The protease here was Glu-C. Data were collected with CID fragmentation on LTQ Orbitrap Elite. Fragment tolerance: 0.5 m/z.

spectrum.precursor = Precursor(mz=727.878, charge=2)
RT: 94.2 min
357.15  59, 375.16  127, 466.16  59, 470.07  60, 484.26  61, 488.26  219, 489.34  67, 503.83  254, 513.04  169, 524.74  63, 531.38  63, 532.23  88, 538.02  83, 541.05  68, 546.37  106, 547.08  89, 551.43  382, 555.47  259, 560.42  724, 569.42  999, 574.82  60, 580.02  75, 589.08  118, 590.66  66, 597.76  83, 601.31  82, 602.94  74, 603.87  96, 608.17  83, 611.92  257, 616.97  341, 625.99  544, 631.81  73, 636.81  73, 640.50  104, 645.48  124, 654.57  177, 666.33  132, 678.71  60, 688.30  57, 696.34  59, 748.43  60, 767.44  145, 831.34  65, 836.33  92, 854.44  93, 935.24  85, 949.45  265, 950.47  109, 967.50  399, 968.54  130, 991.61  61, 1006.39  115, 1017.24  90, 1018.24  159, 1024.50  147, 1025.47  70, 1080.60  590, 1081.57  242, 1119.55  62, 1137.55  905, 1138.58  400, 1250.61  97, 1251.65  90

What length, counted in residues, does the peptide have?
Its length is 15 residues.

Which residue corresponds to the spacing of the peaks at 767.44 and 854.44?
The interval measures 87.00 and matches serine (S), residue mass 87.03.

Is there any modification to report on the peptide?
No modification to report.

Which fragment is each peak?
y4-H2O = 357.15, y4 = 375.16, b10++ = 484.26, y5 = 488.26, y5 isotope = 489.34, b6 = 551.43, b12++ = 569.42, y6 = 601.31, b13++ = 625.99, b7 = 666.33, y7 = 688.30, b8 = 767.44, b9-H2O = 836.33, b9 = 854.44, b10-H2O = 949.45, b10-H2O isotope = 950.47, b10 = 967.50, b10 isotope = 968.54, b11 = 1080.60, b11 isotope = 1081.57, b12-H2O = 1119.55, b12 = 1137.55, b12 isotope = 1138.58, b13 = 1250.61, b13 isotope = 1251.65

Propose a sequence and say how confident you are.
AGATHIDTSILGIGE
Match confidence: 99%

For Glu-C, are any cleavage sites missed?
None present.